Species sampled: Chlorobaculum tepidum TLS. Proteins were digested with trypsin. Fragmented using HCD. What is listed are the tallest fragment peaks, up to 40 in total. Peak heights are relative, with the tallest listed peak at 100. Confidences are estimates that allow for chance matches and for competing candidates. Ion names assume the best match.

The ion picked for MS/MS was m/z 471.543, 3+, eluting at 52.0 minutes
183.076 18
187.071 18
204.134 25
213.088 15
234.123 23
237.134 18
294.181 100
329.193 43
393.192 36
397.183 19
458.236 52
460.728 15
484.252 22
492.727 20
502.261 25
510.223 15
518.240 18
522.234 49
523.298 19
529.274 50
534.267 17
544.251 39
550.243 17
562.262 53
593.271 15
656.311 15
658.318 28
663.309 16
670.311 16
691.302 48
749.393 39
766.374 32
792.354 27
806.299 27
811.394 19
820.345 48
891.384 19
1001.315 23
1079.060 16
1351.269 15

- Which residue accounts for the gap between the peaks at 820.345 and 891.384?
  The gap amounts to 71.039; the matching residue is alanine (A) at residue mass 71.037.

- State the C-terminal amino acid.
  R, that is, arginine.

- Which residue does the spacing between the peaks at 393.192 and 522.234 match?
  Gap: 129.042 | Match: glutamate (E) | Residue mass: 129.043

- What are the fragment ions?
  393.192 is y(3) +AM[Oxidation]R, 522.234 is y(4) +E, 593.271 is y(5) +A, 562.262 is b(4), 691.302 is b(5) +E, 820.345 is b(6) +E, 891.384 is b(7) +A, 329.193 is y(3)-CH4SO, 458.236 is y(4)-CH4SO, 529.274 is y(5)-CH4SO, 658.318 is y(6)-CH4SO, 397.183 is b(3)-H2O, 544.251 is b(4)-H2O, 534.267 is a(4), 663.309 is a(5), 792.354 is a(6)

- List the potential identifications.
  EREFEEAEAM[Oxidation]R 99%

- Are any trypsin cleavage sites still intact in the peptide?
  1, on the C-terminal side of R2.

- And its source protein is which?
  Translation initiation factor IF-2 (infB, Q8KFT1), residues 316 to 326.

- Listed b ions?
  b4, b5, b6 and b7.